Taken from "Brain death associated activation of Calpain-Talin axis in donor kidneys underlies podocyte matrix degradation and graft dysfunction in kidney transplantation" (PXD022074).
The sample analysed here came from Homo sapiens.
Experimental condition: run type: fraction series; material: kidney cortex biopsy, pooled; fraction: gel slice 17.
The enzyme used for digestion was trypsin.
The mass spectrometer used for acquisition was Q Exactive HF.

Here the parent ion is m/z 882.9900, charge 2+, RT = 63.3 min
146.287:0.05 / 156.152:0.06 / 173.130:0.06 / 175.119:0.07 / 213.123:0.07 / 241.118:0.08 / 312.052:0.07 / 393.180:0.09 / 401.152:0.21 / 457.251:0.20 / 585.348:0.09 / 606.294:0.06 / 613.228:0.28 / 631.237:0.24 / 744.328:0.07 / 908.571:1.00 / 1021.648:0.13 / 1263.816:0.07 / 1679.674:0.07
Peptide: (+26.02)-DVC(+57.02)TELLPLIKPQGR
Probability: 90%
PTMs: an acetaldehyde adduct on the N-terminus and carbamidomethylation on C3; Monoisotopic mass: 1763.9604 Da; Share of listed intensity explained: 82%; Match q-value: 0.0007; Residues the ladder does not order: D1-V2, T4-E5, P8-I10, P12-G14
Peak assignments:
  175.119 y1
  457.251 y4
  585.348 y5
  908.571 y8
  1021.648 y9
  241.118 b2
  401.152 b3
  631.237 b5
  744.328 b6
  613.228 b5-18
  213.123 a2